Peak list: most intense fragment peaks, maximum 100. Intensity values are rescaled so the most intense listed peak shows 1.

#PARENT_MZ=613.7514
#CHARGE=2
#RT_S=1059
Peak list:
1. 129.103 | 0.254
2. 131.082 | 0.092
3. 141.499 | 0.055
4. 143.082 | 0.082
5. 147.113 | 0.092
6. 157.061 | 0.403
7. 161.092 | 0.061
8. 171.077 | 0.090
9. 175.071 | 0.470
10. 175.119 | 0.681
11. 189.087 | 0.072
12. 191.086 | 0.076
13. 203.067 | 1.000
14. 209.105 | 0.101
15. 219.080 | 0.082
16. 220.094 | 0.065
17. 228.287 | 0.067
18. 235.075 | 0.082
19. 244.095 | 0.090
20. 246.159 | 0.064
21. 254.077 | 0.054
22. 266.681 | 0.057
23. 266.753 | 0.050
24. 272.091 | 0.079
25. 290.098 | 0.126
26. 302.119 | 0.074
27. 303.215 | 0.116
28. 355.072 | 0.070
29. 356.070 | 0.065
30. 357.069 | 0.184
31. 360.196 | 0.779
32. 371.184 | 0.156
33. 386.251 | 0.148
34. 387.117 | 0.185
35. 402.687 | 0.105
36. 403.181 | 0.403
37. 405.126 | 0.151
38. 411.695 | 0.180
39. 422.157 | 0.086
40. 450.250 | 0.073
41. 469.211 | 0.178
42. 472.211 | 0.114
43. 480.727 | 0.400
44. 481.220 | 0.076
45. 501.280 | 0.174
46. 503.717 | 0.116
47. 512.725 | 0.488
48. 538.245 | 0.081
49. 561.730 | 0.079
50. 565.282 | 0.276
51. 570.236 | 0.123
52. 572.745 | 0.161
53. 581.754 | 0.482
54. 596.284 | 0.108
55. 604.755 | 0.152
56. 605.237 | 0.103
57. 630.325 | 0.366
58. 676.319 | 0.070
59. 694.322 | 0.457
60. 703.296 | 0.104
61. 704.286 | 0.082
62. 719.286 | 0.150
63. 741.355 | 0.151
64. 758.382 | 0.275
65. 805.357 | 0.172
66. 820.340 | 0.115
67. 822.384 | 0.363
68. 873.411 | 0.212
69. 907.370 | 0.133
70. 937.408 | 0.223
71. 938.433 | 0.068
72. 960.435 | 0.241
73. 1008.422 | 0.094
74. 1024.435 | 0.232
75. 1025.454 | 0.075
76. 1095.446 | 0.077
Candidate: SDSDQEDM[+15.9949]KR
Est. probability: 99%
Modifications: oxidation on M8 | Calculated mass: 1225.4881 Da | Error: +0.1 ppm | Bonds covered: 9 of 9 | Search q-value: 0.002 | Organism: Bombyx mori | Measured neutral mass: 1225.488 Da | Peptide ends: one end was not made by the enzyme
Identified fragments: 203.07 [b2+]; 175.12 [y1+]; 512.73 [y8++]; 581.75 [precursor-CH4SO++]; 175.07 [a2+]; 694.32 [y5+]; 403.18 [y6-NH3++]; 480.73 [y8-CH4SO++]; 630.33 [y5-CH4SO+]; 822.38 [y6+]; 565.28 [y4+]; 758.38 [y6-CH4SO+]; 960.44 [y8-CH4SO+]; 1024.44 [y8+]; 937.41 [y7+]; 873.41 [y7-CH4SO+]; 387.12 [b4-H2O+]; 411.70 [y6++]; 469.21 [y7++]; 501.28 [y4-CH4SO+]; 805.36 [y6-NH3+]; 604.76 [precursor-H2O++]; 405.13 [b4+]; 386.25 [y3-CH4SO+]; 290.10 [b3+]; 570.24 [y9++]; 503.72 [y8-H2O++]; 303.22 [y2+]; 402.69 [y6-H2O++]; 605.24 [precursor-NH3++]; 244.10 [internal-DQ]; 561.73 [y9-NH3++]; 272.09 [b3-H2O+]; 450.25 [y3+]; 676.32 [y5-H2O+]

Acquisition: Sample source (organism): Bombyx mori. Sample details: material: whole animal; time: pupa, day 3 post-pupation; stage: pupa. The protein sample was treated with trypsin for digestion. The measurements used Orbitrap Exploris 480 as the mass spectrometer and HCD for fragmentation.